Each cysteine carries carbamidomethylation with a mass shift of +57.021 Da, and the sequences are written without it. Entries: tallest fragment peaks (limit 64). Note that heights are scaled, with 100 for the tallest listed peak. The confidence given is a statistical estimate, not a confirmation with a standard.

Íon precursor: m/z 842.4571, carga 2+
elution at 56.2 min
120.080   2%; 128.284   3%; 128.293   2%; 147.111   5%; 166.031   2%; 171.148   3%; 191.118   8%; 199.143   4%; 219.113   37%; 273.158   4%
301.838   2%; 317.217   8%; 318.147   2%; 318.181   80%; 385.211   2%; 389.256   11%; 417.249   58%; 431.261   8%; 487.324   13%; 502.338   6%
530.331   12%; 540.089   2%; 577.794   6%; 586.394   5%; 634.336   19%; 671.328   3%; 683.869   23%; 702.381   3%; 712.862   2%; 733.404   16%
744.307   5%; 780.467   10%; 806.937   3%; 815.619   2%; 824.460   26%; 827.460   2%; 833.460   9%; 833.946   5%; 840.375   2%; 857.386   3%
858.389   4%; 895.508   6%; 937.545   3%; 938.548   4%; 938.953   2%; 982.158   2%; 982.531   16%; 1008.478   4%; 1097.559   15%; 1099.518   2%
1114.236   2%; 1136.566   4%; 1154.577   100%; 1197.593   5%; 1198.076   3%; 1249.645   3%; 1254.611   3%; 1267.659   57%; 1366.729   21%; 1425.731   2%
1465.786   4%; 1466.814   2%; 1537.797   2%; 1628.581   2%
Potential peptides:
1) AFVVIGDSDGHVGLGIK	high
Theoretical neutral mass: 1682.8992 Da | Error: +0.3 ppm | Intensity explained: 83% | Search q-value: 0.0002 | Protein match: Small ribosomal subunit protein uS5 (rps2, O74892) | Species: Schizosaccharomyces pombe | Measured neutral mass: 1682.900 Da
Peak identities:
120.080   2% (F immonium); 128.284   3% (n/a); 128.293   2% (n/a); 147.111   5% (y1); 166.031   2% (n/a); 171.148   3% (VV-CO internal); 191.118   8% (a2); 199.143   4% (VV internal); 219.113   37% (b2); 273.158   4% (n/a)
301.838   2% (n/a); 317.217   8% (y3); 318.147   2% (n/a); 318.181   80% (b3); 385.211   2% (VIGD internal); 389.256   11% (a4); 417.249   58% (b4); 431.261   8% (n/a); 487.324   13% (y5); 502.338   6% (a5)
530.331   12% (b5); 540.089   2% (n/a); 577.794   6% (y12++); 586.394   5% (y6); 634.336   19% (y13++); 671.328   3% (n/a); 683.869   23% (y14++); 702.381   3% (b7); 712.862   2% (b15++); 733.404   16% (y15++)
744.307   5% (n/a); 780.467   10% (y8); 806.937   3% (y16++); 815.619   2% (n/a); 824.460   26% (n/a); 827.460   2% (n/a); 833.460   9% (n/a); 833.946   5% (p-NH3++); 840.375   2% (n/a); 857.386   3% (n/a)
858.389   4% (n/a); 895.508   6% (n/a); 937.545   3% (n/a); 938.548   4% (n/a); 938.953   2% (n/a); 982.158   2% (n/a); 982.531   16% (y10); 1008.478   4% (n/a); 1097.559   15% (y11); 1099.518   2% (n/a)
1114.236   2% (n/a); 1136.566   4% (y12-H2O); 1154.577   100% (y12); 1197.593   5% (b12); 1198.076   3% (n/a); 1249.645   3% (y13-H2O); 1254.611   3% (b13); 1267.659   57% (y13); 1366.729   21% (y14); 1425.731   2% (n/a)
1465.786   4% (n/a); 1466.814   2% (n/a); 1537.797   2% (b16); 1628.581   2% (n/a)

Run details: The sample derives from Schizosaccharomyces pombe. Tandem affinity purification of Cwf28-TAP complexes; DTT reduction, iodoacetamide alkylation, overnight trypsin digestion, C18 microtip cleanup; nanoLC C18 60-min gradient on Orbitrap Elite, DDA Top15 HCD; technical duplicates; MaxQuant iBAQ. The protease here was trypsin. Instrument: LTQ Orbitrap Elite (fragmentation by HCD).